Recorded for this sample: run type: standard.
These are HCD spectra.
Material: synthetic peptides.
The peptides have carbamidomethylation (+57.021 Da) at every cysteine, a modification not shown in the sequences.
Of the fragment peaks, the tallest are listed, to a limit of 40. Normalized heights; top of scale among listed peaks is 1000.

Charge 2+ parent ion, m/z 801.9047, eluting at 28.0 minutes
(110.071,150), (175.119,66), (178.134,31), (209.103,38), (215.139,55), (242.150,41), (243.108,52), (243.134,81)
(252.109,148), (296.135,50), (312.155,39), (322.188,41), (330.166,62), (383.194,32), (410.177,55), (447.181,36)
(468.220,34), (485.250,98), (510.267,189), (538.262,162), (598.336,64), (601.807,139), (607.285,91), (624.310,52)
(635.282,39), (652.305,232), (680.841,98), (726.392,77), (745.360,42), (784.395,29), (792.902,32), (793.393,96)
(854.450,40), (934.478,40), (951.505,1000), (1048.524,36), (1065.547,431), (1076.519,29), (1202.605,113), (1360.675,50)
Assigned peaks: 110.07 (immonium H), 175.12 (y1), 209.10 (internal AH), 215.14 (a2), 242.15 (internal QI), 243.13 (b2), 252.11 (internal HN), 296.14 (internal SAH), 312.16 (b3-H2O), 322.19 (y2), 330.17 (b3), 383.19 (b4-H2O), 410.18 (internal SAHN), 468.22 (y3-NH3), 485.25 (y3), 510.27 (a5), 538.26 (b5), 598.34 (y4), 601.81 (y9^2), 624.31 (a6), 635.28 (b6-NH3), 652.31 (b6), 680.84 (y11^2), 726.39 (y5), 745.36 (y12^2), 792.90 (precursor-H2O^2), 793.39 (precursor-NH3^2), 854.45 (y6), 934.48 (y7-NH3), 951.51 (y7), 1048.52 (y8-NH3), 1065.55 (y8), 1202.61 (y9), 1360.68 (y11)
Best match: LESAHNPQQIYFR
Estimated confidence: 99%
Other contenders: -
PTMs: none | Theoretical neutral mass: 1601.7950 Da | Error: -0.1 ppm | Measured neutral mass: 1601.795 Da